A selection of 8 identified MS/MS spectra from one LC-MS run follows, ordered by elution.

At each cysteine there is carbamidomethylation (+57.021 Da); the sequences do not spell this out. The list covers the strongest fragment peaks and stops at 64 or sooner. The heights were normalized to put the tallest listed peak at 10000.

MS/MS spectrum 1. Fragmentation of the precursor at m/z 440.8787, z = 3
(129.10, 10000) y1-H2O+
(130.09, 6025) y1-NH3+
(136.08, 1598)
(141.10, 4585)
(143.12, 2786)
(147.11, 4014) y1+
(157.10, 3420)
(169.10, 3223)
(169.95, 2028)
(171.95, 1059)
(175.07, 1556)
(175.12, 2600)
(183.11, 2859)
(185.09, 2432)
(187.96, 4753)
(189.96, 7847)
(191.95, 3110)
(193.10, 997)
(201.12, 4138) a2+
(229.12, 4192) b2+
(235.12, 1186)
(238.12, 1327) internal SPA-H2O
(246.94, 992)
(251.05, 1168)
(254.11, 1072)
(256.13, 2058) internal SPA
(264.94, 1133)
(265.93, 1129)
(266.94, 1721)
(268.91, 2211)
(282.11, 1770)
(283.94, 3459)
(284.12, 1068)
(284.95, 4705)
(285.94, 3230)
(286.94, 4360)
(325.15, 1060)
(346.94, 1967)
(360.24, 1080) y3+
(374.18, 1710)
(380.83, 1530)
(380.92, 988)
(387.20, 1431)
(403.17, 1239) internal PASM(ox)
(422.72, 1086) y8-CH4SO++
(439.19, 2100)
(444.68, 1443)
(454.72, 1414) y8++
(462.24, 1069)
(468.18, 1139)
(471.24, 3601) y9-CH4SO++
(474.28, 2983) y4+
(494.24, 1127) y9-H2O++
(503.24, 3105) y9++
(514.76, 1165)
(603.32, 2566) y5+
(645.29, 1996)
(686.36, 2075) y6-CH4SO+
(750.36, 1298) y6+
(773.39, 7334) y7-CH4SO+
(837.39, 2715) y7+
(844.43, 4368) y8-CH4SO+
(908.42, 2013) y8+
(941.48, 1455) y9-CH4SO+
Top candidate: IDSPASM(ox)ENGRK [0.99]
Molecular formula: C52H89N17O21S | Explained intensity: 44% | Backbone bonds with an ion: 9 of 11

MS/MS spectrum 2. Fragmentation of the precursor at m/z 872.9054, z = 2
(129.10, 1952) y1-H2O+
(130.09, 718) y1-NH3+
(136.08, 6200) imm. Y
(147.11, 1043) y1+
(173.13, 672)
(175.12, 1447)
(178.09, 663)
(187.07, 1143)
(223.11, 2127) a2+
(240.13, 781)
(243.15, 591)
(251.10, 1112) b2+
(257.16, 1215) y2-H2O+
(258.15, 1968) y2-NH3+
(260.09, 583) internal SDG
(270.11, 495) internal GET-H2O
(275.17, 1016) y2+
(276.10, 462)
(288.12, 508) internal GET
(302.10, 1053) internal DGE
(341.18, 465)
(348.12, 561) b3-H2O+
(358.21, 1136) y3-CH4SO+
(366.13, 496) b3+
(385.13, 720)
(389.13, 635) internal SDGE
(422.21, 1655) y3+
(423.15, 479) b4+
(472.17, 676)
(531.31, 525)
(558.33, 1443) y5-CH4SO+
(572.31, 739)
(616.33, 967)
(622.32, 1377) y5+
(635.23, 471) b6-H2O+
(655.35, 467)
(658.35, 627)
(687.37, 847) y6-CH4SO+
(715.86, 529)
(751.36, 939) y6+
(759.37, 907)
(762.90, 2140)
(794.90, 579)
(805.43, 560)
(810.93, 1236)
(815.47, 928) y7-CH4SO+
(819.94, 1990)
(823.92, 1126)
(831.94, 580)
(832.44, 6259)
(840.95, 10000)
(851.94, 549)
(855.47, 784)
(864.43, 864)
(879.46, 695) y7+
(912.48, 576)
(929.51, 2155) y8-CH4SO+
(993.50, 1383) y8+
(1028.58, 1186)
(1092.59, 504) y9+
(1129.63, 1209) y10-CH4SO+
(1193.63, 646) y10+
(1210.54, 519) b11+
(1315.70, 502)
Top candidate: YSDGETVNKESLM(ox)QK [0.99]
Molecular formula: C72H117N19O29S | Explained intensity: 48% | Backbone bonds with an ion: 13 of 14

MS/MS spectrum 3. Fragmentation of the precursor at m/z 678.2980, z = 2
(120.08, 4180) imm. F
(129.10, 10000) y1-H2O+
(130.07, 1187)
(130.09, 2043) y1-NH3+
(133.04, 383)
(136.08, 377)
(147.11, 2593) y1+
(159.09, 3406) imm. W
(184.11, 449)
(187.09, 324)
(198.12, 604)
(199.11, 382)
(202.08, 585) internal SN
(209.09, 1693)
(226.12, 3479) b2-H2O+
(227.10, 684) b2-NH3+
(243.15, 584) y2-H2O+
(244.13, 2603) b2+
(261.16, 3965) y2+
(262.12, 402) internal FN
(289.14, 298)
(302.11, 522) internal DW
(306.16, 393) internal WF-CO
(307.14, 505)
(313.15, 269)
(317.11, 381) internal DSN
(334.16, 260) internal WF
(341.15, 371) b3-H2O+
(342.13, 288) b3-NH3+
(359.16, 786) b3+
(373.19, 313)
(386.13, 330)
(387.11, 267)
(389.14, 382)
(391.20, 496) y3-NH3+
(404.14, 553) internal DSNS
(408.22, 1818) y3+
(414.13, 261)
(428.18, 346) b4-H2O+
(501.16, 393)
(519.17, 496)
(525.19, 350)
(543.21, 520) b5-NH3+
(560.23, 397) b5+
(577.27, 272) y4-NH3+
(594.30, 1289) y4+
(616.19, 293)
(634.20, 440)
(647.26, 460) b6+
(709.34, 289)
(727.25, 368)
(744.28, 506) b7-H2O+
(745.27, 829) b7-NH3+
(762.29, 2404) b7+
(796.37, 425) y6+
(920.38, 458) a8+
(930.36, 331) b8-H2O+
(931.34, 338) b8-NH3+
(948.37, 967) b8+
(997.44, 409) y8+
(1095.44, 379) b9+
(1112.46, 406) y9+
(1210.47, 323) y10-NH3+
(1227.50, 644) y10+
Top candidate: KDDSNSDWFNK [0.99]
Molecular formula: C58H82N16O22 | Explained intensity: 83% | Backbone bonds with an ion: 9 of 10

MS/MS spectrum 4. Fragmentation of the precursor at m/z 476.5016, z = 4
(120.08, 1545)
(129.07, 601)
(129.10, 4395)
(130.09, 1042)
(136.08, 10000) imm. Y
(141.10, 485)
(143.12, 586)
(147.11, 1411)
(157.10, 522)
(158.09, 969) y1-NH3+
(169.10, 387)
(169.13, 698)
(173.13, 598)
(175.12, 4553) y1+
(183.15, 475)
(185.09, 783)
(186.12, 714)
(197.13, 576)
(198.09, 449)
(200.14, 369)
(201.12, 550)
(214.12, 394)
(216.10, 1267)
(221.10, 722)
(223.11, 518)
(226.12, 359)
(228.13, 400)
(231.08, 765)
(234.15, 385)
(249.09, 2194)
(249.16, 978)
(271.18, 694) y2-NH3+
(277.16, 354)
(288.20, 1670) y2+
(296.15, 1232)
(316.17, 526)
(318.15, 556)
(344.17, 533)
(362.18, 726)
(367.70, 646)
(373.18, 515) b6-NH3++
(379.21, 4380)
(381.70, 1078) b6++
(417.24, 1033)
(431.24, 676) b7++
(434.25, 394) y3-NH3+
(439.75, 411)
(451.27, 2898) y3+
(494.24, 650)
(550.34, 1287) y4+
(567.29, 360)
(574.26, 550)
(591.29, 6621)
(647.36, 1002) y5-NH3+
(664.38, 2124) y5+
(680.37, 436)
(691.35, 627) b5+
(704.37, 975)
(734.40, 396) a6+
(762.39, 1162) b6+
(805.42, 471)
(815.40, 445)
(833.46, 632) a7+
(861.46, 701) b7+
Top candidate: KRYNEAVQSYNVYIR [0.99]
Molecular formula: C85H131N25O25 | Explained intensity: 41% | Backbone bonds with an ion: 8 of 14

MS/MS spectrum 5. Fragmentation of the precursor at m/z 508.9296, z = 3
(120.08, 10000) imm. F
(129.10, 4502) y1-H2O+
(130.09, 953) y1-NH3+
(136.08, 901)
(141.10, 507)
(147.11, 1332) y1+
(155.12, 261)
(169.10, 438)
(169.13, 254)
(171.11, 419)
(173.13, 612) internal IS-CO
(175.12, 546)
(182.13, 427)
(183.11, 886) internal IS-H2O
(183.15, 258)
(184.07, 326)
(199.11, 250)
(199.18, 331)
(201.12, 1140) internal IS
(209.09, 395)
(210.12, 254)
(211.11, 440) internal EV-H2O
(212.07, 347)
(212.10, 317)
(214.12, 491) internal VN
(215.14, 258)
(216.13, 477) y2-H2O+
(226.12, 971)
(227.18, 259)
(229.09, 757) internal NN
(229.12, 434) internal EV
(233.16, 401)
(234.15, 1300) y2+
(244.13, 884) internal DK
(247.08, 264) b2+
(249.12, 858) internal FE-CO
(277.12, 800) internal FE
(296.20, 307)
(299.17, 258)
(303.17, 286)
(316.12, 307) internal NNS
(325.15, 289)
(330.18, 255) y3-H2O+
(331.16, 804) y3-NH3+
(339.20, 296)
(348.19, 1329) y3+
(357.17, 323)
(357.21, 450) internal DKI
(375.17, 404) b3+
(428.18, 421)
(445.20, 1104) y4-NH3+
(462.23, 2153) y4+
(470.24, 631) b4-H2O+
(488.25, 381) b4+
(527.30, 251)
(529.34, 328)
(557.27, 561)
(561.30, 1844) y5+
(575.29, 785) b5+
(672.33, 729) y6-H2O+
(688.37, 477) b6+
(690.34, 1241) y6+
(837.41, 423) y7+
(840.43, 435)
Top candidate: MDKISLFEVNNSK [0.99]
Molecular formula: C66H109N17O22S | Explained intensity: 77% | Backbone bonds with an ion: 11 of 12

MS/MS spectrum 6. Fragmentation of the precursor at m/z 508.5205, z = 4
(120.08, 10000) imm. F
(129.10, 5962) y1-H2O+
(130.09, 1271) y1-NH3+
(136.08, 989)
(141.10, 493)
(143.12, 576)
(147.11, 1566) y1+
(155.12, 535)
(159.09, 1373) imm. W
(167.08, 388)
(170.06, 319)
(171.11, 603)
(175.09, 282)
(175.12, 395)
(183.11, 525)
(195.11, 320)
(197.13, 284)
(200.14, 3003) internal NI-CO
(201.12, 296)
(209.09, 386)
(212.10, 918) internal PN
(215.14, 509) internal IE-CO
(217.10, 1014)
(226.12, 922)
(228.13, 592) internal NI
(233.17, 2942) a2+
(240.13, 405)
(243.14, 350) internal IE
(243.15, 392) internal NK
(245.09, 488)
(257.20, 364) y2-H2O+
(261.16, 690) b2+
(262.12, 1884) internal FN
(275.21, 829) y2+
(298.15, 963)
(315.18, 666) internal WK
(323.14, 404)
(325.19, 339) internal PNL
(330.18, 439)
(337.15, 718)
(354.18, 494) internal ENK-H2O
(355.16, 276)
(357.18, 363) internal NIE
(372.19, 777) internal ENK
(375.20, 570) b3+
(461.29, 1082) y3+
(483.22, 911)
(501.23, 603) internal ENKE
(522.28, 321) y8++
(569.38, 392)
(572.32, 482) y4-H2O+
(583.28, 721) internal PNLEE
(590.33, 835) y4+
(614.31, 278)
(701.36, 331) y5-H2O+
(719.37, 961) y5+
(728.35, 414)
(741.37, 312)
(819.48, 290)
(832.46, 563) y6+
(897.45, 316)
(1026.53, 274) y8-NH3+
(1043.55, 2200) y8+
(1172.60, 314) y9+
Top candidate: LFNIENKEPNLEEWKK [0.99]
Molecular formula: C93H143N23O28 | Explained intensity: 75% | Backbone bonds with an ion: 10 of 15

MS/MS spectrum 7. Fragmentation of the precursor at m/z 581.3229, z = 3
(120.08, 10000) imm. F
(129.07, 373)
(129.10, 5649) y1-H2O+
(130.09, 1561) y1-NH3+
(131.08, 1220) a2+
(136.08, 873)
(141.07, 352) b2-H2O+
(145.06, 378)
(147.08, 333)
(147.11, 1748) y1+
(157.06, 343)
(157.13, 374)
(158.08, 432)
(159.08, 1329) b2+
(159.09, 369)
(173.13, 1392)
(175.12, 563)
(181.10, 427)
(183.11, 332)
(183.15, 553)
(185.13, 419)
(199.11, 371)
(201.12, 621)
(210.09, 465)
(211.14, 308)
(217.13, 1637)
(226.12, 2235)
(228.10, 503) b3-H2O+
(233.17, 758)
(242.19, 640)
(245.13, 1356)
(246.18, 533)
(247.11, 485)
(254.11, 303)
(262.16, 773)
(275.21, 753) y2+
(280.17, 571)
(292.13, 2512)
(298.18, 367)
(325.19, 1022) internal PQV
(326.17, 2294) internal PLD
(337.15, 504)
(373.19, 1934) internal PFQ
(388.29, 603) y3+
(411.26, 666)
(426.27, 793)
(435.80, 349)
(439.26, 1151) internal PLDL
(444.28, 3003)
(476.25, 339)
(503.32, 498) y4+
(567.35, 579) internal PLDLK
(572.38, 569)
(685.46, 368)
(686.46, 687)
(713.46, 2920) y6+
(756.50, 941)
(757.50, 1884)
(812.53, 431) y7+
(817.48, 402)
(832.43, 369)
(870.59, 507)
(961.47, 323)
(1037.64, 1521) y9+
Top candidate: ASSSPFQPQVPLDLKK [0.99]
Molecular formula: C79H128N20O24 | Explained intensity: 52% | Backbone bonds with an ion: 8 of 15

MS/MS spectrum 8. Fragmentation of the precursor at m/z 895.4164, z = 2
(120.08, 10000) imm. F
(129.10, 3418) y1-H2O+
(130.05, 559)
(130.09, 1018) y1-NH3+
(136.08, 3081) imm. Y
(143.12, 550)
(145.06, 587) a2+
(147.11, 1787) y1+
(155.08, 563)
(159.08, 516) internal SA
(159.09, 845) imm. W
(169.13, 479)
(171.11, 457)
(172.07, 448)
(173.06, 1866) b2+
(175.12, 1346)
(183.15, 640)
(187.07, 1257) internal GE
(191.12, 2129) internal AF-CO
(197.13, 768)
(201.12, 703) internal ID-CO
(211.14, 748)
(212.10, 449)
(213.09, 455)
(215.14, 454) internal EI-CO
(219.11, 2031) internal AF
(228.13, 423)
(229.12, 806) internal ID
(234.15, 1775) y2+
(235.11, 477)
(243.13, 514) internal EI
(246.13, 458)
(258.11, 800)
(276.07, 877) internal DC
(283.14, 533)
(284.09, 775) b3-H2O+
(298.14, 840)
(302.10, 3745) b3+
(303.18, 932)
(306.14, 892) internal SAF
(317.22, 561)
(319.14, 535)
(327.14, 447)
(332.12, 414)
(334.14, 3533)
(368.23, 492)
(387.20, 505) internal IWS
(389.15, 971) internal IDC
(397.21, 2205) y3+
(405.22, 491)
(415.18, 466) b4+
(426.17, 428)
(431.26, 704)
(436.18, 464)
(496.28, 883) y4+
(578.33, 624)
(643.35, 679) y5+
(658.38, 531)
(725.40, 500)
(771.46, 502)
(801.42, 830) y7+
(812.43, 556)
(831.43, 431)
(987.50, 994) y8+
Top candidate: DGEIDCIWSAFVYSK [0.90]
Molecular formula: C81H116N18O26S | Explained intensity: 67% | Backbone bonds with an ion: 10 of 14

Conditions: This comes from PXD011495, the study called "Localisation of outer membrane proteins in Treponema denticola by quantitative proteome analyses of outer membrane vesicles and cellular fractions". The sample was taken from Treponema denticola ATCC 35405. Conditions of this sample: strain: ATCC 35405. Digest: trypsin. Setup: Q Exactive, HCD.